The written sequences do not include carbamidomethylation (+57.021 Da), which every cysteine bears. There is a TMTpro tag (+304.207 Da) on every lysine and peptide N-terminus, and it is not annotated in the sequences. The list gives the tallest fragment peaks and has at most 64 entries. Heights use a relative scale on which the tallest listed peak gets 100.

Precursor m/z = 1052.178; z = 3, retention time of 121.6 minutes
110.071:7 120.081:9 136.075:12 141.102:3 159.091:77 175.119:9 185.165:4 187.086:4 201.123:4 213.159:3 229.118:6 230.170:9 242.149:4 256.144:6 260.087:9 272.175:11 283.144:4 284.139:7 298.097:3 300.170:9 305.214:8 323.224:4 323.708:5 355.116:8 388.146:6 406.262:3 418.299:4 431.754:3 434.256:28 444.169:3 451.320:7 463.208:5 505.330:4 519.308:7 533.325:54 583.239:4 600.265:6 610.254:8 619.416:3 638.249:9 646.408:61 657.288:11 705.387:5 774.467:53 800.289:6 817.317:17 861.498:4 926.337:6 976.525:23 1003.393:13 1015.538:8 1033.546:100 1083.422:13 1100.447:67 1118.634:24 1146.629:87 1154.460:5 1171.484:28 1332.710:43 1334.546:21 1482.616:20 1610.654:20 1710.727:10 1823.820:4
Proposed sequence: EVIQSDGLWLVEFYAPWCGHCQR - 99%
Modifications: only the fixed ones | Formula: C137[13C]7H209N35[15N]2O39S2 | Monoisotopic mass: 3153.5125 Da | Matched intensity: 90% | Bonds covered: 19 of 22 | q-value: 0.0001 | Protein's organism: Mus musculus | Observed mass: 3153.512 Da
Interpreted peaks: 175.119: y1; 463.208: y3; 600.265: y4; 657.288: y5; 817.317: y6; 1003.393: y7; 1100.447: y8; 1171.484: y9; 1334.546: y10; 1610.654: y12; 434.256: b1; 533.325: b2; 646.408: b3; 774.467: b4; 861.498: b5; 976.525: b6; 1033.546: b7; 1146.629: b8; 1332.710: b9; 583.239: y4-NH3; 800.289: y6-NH3; 1083.422: y8-NH3; 1154.460: y9-NH3; 1015.538: b7-H2O; 406.262: a1; 505.330: a2; 1118.634: a8; 185.165: internal-VI-CO; 201.123: internal-VE-CO; 213.159: internal-VI; 229.118: internal-VE; 242.149: internal-IQ; 256.144: internal-PW-CO; 260.087: internal-SDG; 272.175: internal-LW-CO; 284.139: internal-PW; 298.097: internal-HC; 300.170: internal-LW; 355.116: internal-CGH; 388.146: internal-QSDG; 444.169: internal-PWC; 638.249: internal-PWCGH; 110.071: imm. H; 120.081: imm. F; 136.075: imm. Y; 159.091: imm. W; 305.214: intact tag

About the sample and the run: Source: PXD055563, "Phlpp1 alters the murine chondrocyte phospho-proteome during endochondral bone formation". The specimen is from Mus musculus. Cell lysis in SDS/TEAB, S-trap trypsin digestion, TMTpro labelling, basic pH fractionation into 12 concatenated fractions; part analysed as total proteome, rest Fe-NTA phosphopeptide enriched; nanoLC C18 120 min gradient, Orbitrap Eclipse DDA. The sample: material: chondrocytes; extract: total protein (unenriched); fraction: 10. Protease used: trypsin.